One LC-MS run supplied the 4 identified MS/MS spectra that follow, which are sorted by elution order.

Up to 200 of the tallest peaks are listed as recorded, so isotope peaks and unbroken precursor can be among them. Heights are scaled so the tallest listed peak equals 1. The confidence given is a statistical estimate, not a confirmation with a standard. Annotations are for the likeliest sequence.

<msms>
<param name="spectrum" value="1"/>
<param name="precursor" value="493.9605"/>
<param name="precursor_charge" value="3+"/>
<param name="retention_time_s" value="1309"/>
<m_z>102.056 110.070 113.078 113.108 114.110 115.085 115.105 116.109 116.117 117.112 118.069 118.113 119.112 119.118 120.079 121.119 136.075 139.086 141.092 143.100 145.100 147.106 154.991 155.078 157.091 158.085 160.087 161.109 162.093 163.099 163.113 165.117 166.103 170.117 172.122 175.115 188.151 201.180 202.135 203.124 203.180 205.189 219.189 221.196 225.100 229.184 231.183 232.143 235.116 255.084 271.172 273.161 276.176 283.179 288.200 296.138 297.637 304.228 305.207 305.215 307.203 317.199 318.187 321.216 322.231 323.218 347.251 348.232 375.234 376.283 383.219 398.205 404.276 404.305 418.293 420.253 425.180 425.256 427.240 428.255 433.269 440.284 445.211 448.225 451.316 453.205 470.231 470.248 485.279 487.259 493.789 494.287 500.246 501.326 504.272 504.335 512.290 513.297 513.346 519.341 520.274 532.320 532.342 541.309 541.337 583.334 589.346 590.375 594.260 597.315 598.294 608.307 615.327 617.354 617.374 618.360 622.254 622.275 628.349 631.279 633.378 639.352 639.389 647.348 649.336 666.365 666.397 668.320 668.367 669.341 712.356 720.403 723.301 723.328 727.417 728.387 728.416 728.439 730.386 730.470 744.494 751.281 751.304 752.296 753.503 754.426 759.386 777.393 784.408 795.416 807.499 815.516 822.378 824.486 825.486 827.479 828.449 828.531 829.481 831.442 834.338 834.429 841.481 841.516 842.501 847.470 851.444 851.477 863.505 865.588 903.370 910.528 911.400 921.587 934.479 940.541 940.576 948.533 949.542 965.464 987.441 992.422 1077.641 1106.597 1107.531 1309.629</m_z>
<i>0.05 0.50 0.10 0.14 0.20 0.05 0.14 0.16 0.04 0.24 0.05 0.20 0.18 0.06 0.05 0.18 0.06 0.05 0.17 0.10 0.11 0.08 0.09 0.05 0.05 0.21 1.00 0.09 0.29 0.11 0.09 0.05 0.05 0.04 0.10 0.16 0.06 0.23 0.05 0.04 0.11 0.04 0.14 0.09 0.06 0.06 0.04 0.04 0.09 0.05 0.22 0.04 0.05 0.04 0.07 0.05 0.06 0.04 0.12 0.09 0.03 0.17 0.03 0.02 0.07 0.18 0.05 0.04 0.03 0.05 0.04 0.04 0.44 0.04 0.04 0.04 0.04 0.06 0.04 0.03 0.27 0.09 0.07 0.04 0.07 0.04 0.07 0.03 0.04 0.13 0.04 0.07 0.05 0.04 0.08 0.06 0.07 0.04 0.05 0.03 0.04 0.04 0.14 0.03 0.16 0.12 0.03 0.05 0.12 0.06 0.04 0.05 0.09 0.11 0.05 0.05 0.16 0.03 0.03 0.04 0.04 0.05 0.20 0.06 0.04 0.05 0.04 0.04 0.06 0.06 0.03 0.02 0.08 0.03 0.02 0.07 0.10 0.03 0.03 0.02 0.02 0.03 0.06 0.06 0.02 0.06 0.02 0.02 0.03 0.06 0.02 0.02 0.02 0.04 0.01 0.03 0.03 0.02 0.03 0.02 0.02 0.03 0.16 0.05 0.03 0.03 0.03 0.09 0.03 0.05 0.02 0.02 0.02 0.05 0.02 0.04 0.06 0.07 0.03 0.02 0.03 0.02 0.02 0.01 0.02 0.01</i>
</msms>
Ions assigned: 110.070 immonium H, 433.269 b1, 117.112 reporter ion, 118.113 reporter ion, 114.110 reporter ion, 121.119 reporter ion, 119.112 reporter ion, 116.109 reporter ion, 113.108 reporter ion, 115.105 reporter ion, 532.342 b2, 487.259 y4-NH3, 617.354 y5, 305.215 cleaved tag, 851.477 y7, 504.272 y4, 948.533 y8, 504.335 a2, 119.118 reporter ion, 754.426 y6, 618.360 y5 isotope, 102.056 immonium E, 116.117 reporter ion, 375.234 y3, 863.505 b5, 949.542 y8 isotope
First choice: (itraq8)-QVPPHIELSR
Confidence in the match: probable
Competing matches: -
Order not fixed by the main ion series: L8-R10

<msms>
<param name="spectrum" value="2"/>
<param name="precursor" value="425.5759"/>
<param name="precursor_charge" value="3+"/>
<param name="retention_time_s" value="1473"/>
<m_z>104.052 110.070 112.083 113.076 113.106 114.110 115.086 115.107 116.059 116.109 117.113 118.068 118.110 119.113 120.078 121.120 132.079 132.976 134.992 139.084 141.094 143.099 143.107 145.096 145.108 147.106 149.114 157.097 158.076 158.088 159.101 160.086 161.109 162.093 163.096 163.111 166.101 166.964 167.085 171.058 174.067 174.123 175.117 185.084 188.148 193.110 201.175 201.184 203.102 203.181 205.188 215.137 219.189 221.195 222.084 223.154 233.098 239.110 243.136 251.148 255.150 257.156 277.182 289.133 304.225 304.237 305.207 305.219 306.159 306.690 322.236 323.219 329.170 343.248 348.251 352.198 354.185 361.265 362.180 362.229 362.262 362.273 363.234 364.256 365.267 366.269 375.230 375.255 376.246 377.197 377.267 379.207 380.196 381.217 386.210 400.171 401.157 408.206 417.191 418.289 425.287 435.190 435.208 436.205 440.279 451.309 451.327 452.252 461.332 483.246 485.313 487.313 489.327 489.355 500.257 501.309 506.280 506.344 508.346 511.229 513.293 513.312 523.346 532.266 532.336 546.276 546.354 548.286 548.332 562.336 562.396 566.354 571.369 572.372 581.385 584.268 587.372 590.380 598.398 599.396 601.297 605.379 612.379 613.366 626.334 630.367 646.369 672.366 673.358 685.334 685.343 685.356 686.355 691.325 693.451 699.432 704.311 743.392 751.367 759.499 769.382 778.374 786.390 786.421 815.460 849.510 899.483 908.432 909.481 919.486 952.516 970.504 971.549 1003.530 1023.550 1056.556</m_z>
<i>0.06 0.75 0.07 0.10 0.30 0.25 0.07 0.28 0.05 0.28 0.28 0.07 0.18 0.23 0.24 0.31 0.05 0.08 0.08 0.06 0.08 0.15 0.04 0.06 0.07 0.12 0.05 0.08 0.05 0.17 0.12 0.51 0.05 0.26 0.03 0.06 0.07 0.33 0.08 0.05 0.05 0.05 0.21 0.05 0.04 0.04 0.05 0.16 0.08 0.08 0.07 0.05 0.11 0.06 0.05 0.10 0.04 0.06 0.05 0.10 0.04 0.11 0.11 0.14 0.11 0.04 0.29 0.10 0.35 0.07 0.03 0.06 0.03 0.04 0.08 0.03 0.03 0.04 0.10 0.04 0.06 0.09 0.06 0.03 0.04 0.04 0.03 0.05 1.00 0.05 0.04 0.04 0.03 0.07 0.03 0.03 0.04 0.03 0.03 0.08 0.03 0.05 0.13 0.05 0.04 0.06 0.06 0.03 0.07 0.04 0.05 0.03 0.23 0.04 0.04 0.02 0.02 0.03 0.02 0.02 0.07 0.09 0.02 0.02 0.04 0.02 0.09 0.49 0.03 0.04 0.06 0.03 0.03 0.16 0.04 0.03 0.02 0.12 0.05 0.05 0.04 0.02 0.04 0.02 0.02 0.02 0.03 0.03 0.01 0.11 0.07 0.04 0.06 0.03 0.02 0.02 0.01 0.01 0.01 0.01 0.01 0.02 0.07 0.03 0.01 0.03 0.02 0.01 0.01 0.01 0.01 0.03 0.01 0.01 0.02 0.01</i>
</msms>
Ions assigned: 376.246 b1, 110.070 immonium H, 548.286 y4, 306.159 y2, 121.120 reporter ion, 113.106 reporter ion, 117.113 reporter ion, 116.109 reporter ion, 115.107 reporter ion, 114.110 reporter ion, 119.113 reporter ion, 489.327 b2, 175.117 y1, 118.110 reporter ion, 572.372 b3-H2O, 289.133 y2-NH3, 435.208 y3, 590.380 b3, 348.251 a1, 461.332 a2, 685.343 y5, 786.390 y6, 104.052 immonium M, 562.396 a3, 417.191 y3-H2O, 352.198 internal LTH, 899.483 y7, 511.229 internal HLEM
First choice: (itraq8)-ALTHLEMR
Confidence in the match: secure
Competing matches: -
Order not fixed by the main ion series: none

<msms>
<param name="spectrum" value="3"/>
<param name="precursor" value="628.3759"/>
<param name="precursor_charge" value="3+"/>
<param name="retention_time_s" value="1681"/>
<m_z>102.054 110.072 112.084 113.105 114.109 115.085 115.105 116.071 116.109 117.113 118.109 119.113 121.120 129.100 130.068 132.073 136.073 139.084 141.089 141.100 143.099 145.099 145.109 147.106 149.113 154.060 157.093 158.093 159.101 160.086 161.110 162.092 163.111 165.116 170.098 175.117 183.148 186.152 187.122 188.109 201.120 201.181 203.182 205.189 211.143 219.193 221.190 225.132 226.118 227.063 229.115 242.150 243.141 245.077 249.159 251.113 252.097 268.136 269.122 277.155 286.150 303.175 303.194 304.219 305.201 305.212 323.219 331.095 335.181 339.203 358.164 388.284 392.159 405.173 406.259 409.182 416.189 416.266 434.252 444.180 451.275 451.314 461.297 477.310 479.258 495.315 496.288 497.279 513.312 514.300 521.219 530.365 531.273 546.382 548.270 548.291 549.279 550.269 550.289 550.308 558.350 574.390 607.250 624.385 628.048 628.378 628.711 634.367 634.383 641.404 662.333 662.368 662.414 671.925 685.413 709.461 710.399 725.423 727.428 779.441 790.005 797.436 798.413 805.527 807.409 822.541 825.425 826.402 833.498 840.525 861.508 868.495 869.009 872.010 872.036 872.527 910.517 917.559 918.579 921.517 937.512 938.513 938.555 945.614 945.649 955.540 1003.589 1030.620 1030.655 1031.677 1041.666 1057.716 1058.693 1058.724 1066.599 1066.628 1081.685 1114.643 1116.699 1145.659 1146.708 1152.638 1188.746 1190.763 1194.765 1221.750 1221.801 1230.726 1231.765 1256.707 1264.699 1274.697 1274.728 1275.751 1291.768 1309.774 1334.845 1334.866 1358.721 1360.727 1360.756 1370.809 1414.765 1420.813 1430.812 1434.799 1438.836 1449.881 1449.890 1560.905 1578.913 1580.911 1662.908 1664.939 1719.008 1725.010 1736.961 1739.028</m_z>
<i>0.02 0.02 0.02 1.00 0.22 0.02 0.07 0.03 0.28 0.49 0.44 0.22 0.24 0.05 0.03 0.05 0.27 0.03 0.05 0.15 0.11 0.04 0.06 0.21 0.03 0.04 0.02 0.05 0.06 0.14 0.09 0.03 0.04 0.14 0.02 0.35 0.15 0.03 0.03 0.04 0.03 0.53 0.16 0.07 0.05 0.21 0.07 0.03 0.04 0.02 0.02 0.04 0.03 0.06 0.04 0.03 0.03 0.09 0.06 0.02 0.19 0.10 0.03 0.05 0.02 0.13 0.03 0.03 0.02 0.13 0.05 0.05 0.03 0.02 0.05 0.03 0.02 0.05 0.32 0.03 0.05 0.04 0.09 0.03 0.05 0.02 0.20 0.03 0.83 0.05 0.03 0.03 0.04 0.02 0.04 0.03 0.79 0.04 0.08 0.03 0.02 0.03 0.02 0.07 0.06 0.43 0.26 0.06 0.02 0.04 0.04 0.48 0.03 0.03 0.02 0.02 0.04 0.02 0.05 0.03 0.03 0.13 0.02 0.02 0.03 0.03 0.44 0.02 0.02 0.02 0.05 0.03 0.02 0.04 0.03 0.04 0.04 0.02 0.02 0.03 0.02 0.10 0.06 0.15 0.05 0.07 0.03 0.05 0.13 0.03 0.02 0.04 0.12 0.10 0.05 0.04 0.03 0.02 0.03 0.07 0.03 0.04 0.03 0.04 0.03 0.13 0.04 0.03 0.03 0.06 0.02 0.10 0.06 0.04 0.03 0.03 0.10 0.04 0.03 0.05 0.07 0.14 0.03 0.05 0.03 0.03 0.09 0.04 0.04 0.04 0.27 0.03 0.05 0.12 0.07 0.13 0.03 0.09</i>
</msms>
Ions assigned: 113.105 reporter ion, 513.312 y4, 549.279 b2, 117.113 reporter ion, 662.368 b3, 118.109 reporter ion, 825.425 b4, 628.378 precursor 3+, 175.117 y1, 434.252 b1, 116.109 reporter ion, 136.073 immonium Y, 628.711 precursor 3+ isotope, 121.120 reporter ion, 114.109 reporter ion, 119.113 reporter ion, 496.288 y4-NH3, 286.150 y2-NH3, 945.614 y5, 183.148 internal PI-CO, 1370.809 b6, 1221.750 y7, 305.212 cleaved tag, 797.436 a4, 339.203 internal PIQ, 1058.693 y6, 938.513 b5, 1334.845 y8, 303.175 y2, 115.105 reporter ion, 634.367 a3, 416.266 y3, 406.259 a1, 158.093 y1-NH3, 211.143 internal PI, 242.150 internal IQ, 531.273 b2-H2O, 249.159 internal LY-CO, 910.517 a5, 1449.881 y9, 822.541 internal LYLK(itraq8), 807.409 b4-H2O, 725.423 b7-H2O 2+, 102.054 immonium E, 277.155 internal LY, 1041.666 y6-NH3
First choice: (itraq8)-EDLYLK(itraq8)PIQR
Confidence in the match: secure
Competing matches: -
Order not fixed by the main ion series: none

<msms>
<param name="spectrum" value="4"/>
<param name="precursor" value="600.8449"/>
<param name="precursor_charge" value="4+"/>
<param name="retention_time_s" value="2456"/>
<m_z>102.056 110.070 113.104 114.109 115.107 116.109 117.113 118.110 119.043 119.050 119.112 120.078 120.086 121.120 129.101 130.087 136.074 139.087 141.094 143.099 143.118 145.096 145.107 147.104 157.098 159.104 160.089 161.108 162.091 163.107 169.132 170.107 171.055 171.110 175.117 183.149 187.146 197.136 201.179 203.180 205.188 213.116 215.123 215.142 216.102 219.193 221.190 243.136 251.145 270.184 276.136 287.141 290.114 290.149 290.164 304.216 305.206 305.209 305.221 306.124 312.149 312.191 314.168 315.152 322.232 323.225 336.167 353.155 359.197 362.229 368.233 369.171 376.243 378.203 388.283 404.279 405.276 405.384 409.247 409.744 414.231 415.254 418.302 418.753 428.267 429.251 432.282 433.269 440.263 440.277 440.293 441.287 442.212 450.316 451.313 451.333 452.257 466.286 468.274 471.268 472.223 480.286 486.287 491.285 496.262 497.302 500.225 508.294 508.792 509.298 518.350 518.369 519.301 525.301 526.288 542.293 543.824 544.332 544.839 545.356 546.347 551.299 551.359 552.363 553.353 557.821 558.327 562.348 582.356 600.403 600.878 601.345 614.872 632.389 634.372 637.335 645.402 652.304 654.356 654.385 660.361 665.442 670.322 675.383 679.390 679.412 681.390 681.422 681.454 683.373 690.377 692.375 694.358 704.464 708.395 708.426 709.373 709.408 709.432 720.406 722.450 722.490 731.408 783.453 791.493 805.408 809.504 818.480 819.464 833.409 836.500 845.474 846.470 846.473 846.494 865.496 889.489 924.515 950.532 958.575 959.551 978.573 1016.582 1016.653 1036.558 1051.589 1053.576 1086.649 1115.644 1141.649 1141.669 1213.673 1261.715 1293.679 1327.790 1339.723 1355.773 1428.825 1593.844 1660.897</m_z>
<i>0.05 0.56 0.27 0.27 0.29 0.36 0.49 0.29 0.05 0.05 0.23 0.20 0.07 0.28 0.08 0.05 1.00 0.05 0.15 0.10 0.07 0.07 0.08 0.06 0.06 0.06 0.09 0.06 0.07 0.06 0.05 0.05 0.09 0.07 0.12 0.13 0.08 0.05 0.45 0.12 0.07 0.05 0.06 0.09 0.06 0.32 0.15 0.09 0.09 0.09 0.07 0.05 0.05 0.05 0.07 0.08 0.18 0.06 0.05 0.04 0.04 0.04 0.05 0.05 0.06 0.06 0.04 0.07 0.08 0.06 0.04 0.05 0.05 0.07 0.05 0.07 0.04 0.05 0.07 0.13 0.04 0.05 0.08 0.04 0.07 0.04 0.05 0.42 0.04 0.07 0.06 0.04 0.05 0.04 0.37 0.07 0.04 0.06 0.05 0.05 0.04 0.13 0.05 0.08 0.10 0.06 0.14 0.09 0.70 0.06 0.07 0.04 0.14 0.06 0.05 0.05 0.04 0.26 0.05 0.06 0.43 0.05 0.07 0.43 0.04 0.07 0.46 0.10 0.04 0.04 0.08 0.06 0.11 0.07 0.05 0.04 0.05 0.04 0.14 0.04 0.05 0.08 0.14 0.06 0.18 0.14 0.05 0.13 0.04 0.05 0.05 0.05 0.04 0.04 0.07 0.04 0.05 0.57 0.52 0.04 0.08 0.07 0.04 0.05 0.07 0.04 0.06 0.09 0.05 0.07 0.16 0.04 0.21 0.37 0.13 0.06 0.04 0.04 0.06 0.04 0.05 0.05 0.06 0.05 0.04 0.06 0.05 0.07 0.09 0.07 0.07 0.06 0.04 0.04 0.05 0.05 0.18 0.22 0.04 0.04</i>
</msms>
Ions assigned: 136.074 immonium Y, 508.792 b6 2+, 709.408 b3, 110.070 immonium H, 117.113 reporter ion, 558.327 b7 2+, 546.347 b2, 552.363 y2, 433.269 b1, 451.313 y1, 846.473 b4, 116.109 reporter ion, 115.107 reporter ion, 118.110 reporter ion, 121.120 reporter ion, 113.104 reporter ion, 114.109 reporter ion, 119.112 reporter ion, 1428.825 b10, 679.390 b9 2+, 846.494 y13 2+, 480.286 b5 2+, 681.422 a3, 614.872 b8 2+, 818.480 a4, 1115.644 b7, 665.442 y3, 129.101 internal GV-CO, 791.493 y5-H2O, 518.350 a2, 143.118 internal LG-CO, 171.110 internal LG, 305.209 cleaved tag, 809.504 y5, 1016.582 b6, 509.298 b6 2+ isotope, 157.098 internal GV, 102.056 immonium E, 314.168 internal IEA, 959.551 b5, 471.268 b5-H2O 2+, 634.372 y9-H2O 2+, 405.276 a1, 1660.897 b12-H2O, 704.464 y4-H2O
First choice: (itraq8)-QLYHLGVIEAYSGLTK(itraq8)
Confidence in the match: secure
Competing matches: -
Order not fixed by the main ion series: S12-G13

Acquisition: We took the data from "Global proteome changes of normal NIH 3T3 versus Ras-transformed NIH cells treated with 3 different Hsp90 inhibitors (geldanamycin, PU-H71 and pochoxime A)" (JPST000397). The sample derives from Mus musculus. Recorded for this sample: material: cultured fibroblast cells; time: 24 h treatment; medium: DMEM with 10% fetal bovine serum; mixed in run: normal NIH-3T3 and Ras-transformed NIH-3T3 cells treated with vehicle (DMSO), geldanamycin, PU-H71 or pochoxime A. Enzymatic digestion was performed using trypsin. What were the spectra measured on? TripleTOF 5600.